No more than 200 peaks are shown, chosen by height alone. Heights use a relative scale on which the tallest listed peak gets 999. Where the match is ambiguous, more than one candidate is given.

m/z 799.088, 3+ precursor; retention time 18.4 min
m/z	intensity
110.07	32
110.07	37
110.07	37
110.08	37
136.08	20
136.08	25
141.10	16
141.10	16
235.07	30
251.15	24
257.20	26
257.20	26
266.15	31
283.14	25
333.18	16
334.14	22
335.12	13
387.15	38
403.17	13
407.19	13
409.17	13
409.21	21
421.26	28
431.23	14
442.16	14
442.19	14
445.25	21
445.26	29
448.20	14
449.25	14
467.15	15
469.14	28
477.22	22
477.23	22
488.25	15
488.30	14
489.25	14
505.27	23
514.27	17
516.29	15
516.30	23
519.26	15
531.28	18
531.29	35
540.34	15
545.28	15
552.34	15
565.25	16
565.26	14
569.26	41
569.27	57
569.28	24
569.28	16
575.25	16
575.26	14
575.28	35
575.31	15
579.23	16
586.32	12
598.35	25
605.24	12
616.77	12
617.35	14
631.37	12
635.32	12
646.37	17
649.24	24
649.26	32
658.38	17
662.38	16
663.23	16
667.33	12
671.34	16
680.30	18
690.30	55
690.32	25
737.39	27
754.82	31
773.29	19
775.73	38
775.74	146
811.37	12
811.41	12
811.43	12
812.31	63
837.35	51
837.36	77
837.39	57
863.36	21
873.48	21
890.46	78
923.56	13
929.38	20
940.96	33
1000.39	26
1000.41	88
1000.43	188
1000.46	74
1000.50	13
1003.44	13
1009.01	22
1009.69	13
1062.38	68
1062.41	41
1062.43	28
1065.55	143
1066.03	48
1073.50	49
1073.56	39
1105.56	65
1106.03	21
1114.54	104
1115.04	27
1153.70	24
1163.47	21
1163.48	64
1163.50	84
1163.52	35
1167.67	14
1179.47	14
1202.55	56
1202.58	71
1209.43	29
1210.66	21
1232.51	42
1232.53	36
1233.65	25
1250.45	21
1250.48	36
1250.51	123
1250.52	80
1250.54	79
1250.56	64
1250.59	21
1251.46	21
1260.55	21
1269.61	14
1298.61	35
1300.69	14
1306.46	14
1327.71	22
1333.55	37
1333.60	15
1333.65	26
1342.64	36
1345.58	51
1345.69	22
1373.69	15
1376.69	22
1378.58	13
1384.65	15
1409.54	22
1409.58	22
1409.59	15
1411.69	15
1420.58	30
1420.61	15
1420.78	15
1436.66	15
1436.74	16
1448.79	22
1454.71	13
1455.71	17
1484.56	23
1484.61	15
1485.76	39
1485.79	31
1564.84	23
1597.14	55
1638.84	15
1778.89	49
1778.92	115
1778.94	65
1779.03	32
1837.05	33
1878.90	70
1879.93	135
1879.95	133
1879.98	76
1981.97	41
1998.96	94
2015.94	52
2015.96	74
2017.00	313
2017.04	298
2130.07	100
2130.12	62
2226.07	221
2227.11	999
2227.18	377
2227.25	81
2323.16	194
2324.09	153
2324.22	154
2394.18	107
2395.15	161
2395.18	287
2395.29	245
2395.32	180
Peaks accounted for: {"110.07": "imm(H)", "136.08": "imm(Y)", "141.10": "a2+", "266.15": "b3+", "488.30": "a5+", "516.29": "b5+", "569.27": "y5+", "617.35": "b6+", "680.30": "y6-H2O+", "811.43": "b8+", "1000.50": "y17-NH3++", "1009.01": "y17++", "1065.55": "y18++", "1202.58": "y10+", "1485.79": "b13+", "1778.92": "y15+", "1879.98": "y16+", "2017.04": "y17+", "2130.12": "y18+", "2227.18": "y19+", "2324.22": "y20+"}
Suggested sequence: APPIHTHGLIREYIVEYSRSG
How sure: probable
Runners-up: nothing close
PTMs: none | Share of listed intensity explained: 16% | Cleavages seen: 10 of 20 | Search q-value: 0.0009 | Protein's organism: Homo sapiens | Neutral mass: 2394.242 Da | Order taken from the database: H7-G8, L9-R11, E12-Y13, I14-E16, Y17-G21
Probable co-eluting peptide: LSM(+15.99)SYYFDRDDVA [z=2] - y7+ 837.39, y9+ 1163.50, y10+ 1250.54, b11+ 1409.58, y12+ 1484.61

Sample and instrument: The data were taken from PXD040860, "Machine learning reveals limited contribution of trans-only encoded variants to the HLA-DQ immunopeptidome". The sample derives from Homo sapiens. Sample details: run type: fraction series; strain: IHW09084; material: HLA-homozygous B lymphoblastoid cells; medium: RPMI with 15% fetal bovine serum and sodium pyruvate; extract: HLA-DQ-bound peptides (SPVL3 antibody affinity eluate); fraction: RP-HPLC fraction 23. Undigested sample; no protease applied. MS used: TripleTOF 5600.